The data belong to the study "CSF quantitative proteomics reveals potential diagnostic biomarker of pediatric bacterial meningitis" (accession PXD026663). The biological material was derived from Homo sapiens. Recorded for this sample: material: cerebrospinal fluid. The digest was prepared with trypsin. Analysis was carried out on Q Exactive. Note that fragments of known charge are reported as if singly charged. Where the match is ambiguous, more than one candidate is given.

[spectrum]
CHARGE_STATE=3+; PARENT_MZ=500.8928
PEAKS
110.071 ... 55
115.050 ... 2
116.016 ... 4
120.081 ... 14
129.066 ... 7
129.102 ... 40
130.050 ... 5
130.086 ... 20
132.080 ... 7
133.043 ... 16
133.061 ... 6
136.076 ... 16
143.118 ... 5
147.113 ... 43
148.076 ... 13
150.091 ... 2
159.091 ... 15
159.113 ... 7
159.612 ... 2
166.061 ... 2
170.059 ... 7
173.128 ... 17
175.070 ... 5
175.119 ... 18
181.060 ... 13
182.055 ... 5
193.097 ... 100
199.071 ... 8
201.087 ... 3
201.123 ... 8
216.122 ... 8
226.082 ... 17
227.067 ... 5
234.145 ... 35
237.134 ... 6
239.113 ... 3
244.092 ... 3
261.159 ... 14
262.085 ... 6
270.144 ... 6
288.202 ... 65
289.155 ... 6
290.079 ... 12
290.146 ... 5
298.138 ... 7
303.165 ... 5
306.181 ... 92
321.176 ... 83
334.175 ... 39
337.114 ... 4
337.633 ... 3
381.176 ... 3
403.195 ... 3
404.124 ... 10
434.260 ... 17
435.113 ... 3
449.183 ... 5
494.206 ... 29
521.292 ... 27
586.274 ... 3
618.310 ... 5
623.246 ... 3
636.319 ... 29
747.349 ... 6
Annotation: {"147.113": "y1", "234.145": "y2", "321.176": "y3", "434.260": "y4", "521.292": "y5", "636.319": "y6", "334.175": "b2", "494.206": "b3", "623.246": "b4", "129.102": "y1-H2O", "130.086": "y1-NH3", "303.165": "y3-H2O", "618.310": "y6-H2O", "747.349": "y7-NH3", "193.097": "a1", "306.181": "a2", "173.128": "internal SI-CO", "175.070": "internal SS", "201.123": "internal SI", "226.082": "internal EN-H2O", "244.092": "internal EN", "262.085": "internal C[Carbamidomethyl]E-CO", "290.079": "internal C[Carbamidomethyl]E", "404.124": "internal C[Carbamidomethyl]EN", "133.043": "imm(C(cam))", "136.076": "imm(Y)"}
Candidate sequences:
1. [Carbamidomethyl]-YIC[Carbamidomethyl]ENQDSISSK - leaning, 75%